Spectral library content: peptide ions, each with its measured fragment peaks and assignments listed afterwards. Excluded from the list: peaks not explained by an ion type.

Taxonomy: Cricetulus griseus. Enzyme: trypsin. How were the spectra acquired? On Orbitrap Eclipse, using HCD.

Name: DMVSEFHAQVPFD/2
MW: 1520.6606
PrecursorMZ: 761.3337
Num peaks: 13
219.08 26 a2
247.07 31 b2
281.11 30 y2
337.16 6 internal HAQ
378.16 100 y3
477.23 8 y4
709.29 6 b6
818.35 6 a7
846.34 14 b7
1017.45 7 a9
1045.44 78 b9
1144.51 63 b10
1176.54 8 y10
Posterior probability: 0.99